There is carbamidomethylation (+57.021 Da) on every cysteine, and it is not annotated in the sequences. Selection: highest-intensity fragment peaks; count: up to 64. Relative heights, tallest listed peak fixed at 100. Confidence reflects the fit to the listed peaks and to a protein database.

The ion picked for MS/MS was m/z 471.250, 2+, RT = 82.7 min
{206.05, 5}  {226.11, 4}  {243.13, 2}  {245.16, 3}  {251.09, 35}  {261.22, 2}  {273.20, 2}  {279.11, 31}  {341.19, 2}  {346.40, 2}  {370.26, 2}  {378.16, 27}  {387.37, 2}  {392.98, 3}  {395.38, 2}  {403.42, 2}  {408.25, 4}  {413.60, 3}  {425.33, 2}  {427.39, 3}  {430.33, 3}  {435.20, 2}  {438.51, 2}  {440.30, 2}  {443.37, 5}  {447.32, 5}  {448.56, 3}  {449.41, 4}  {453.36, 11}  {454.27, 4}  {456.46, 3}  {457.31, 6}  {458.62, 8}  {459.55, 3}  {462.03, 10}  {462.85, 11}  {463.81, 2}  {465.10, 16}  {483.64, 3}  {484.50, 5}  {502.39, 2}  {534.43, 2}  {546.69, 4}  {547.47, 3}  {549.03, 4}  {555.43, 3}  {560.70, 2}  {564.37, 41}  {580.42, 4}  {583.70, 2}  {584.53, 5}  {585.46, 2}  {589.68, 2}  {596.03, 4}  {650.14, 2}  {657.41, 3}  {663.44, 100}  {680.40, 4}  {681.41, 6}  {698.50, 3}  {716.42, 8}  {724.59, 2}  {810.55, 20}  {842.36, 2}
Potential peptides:
1. MFVVGFNK | 99%
Mods: none
Bonds covered: 6 of 7
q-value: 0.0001
Source protein: TatD related DNase (NWMN_0454, A0A0H3KEI4)
Position in protein: 33-40
Taxon: Staphylococcus aureus
Order taken from the database: N7-K8
Fragment ions: [(251.09, "a2"), (279.11, "b2"), (378.16, "b3"), (408.25, "y3"), (462.03, "precursor-H2O 2+"), (465.10, "y4"), (534.43, "b5"), (564.37, "y5"), (663.44, "y6"), (681.41, "b6"), (810.55, "y7")]

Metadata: Taxon: Staphylococcus aureus subsp. aureus str. Newman. Digestion was done with trypsin. The technique used to fragment the peptides was CID. Fragment m/z values are accurate only to about 0.5.